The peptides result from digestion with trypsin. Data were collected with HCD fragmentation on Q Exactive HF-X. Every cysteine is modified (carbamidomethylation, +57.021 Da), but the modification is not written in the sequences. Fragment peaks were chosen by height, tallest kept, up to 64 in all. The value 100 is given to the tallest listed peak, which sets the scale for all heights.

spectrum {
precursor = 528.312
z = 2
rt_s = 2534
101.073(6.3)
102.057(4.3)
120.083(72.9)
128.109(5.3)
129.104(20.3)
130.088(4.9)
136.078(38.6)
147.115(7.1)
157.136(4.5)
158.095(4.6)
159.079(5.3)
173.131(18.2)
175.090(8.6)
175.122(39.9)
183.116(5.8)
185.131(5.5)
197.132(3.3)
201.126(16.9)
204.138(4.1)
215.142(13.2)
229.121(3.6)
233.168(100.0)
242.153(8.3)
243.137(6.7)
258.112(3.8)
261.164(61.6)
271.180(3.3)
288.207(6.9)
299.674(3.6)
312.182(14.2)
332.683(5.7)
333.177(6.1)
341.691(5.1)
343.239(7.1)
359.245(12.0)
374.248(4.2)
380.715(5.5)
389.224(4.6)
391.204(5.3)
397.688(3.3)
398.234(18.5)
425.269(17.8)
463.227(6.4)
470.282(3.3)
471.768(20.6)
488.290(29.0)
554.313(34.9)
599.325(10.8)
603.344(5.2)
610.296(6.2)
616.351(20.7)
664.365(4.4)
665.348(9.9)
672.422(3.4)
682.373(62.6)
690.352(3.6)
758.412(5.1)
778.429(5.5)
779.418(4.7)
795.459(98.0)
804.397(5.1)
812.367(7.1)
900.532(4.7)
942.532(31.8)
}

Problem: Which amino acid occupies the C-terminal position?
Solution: Arginine, R.

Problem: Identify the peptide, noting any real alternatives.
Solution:
1. IFLQELHR (prob. 99%)

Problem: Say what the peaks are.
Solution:
233.168,a2
795.459,y6
120.083,Imm-F
682.373,y5
261.164,b2
175.122,y1
554.313,y4
942.532,y7
471.768,y7^2
398.234,y6^2
425.269,y3
312.182,y2
215.142,int. EL-CO
665.348,y5-NH3
242.153,int. LQ
243.137,int. EL
101.073,Imm-Q
333.177,y5-NH3^2
332.683,y5-H2O^2
778.429,y6-NH3
341.691,y5^2
158.095,y1-NH3
389.224,y6-H2O^2
664.365,y5-H2O
102.057,Imm-E
374.248,b3
258.112,int. QE

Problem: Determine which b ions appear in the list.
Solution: b2 and b3.